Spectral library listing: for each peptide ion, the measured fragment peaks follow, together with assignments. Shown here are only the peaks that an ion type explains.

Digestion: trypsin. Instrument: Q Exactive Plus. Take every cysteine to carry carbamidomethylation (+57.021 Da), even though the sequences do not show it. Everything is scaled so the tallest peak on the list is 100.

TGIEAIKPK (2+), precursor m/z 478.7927
70.066, 61.9% Imm-P; 74.061, 11.9% a1; 84.045, 16.7% Imm-E-H2O; 84.081, 13.1% Imm-K-NH3; 86.097, 100.0% Imm-L/I; 102.055, 3.9% Imm-E;
129.102, 33.4% y1-H2O; 130.086, 3.9% y1-NH3; 131.081, 4.2% a2; 143.118, 6.7% int(GI-CO); 147.112, 7.4% y1; 159.076, 10.9% b2;
171.112, 5.8% int(GI); 201.087, 5.5% int(EA); 215.139, 4.6% int(IE-CO); 226.155, 6.2% y2-H2O; 242.186, 5.0% int(IK); 243.133, 6.2% int(IE);
244.165, 20.6% y2; 254.149, 1.8% b3-H2O; 272.160, 7.0% b3; 314.170, 9.0% int(IEA); 371.191, 2.9% int(GIEA); 372.259, 11.2% y3;
485.342, 5.7% y4; 556.382, 22.3% y5; 667.416, 6.7% y6-H2O; 685.423, 29.5% y6; 855.523, 3.6% y8
Posterior probability: 99%

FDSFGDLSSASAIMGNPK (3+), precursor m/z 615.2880
129.102, 36.5% y1-H2O; 147.112, 16.0% y1; 235.107, 23.8% a2; 244.165, 81.7% y2; 263.102, 14.8% b2; 320.122, 11.6% int(FGD);
332.123, 14.1% b3-H2O; 415.227, 72.0% y4; 546.266, 100.0% y5; 659.353, 68.4% y6; 669.243, 13.0% b6; 730.390, 19.9% y7;
817.418, 45.6% y8
Posterior probability: 99%

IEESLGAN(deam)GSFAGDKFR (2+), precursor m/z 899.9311
173.128, 5.4% int(SL-CO); 175.119, 6.2% y1; 199.072, 3.9% int(ES-H2O); 201.123, 5.6% int(SL); 215.139, 23.2% a2; 217.082, 4.6% int(ES);
243.133, 45.3% b2; 259.092, 12.1% int(EE); 328.114, 13.9% int(EES-H2O); 346.124, 6.0% int(EES); 372.176, 15.4% b3; 441.200, 22.7% b4-H2O;
450.282, 43.6% y3; 459.208, 18.2% b4; 622.330, 16.2% y5; 693.368, 12.4% y6; 840.439, 6.2% y7; 927.469, 13.2% y8;
984.488, 75.4% y9; 1082.485, 6.4% y10-NH3; 1099.515, 76.0% y10; 1170.552, 30.4% y11; 1209.564, 5.1% y12-H2O; 1227.573, 100.0% y12;
1340.666, 19.3% y13; 1427.690, 17.2% y14; 1556.738, 6.2% y15
Posterior probability: 99%

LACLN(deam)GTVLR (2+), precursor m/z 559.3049
86.097, 100.0% Imm-L/I; 133.043, 16.5% Imm-C(cam); 157.133, 20.6% a2; 175.119, 15.8% y1; 185.128, 11.5% b2; 345.158, 6.1% b3;
545.341, 6.9% y5; 660.366, 38.3% y6; 773.457, 20.9% y7; 933.480, 10.6% y8; 1004.521, 4.6% y9
Posterior probability: 99%

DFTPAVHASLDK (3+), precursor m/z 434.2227
110.071, 36.4% Imm-H; 120.081, 91.5% Imm-F; 129.102, 26.6% y1-H2O; 130.086, 16.4% y1-NH3; 141.102, 12.6% int(PA-CO); 143.117, 12.1% int(AV-CO);
147.113, 25.0% y1; 169.097, 22.4% int(PA); 171.112, 12.0% int(AV); 199.107, 7.2% int(TP); 201.123, 6.4% int(SL); 209.103, 8.2% int(HA);
235.107, 100.0% a2; 262.140, 13.3% y2; 263.102, 20.2% b2; 268.166, 4.3% int(PAV); 270.143, 9.3% int(TPA); 308.171, 4.1% int(AVH);
335.678, 6.4% y6^2; 462.253, 9.0% y4; 469.258, 20.3% y9^2; 533.294, 18.6% y5; 670.348, 28.5% y6; 769.424, 12.8% y7;
840.462, 13.5% y8
Posterior probability: 99%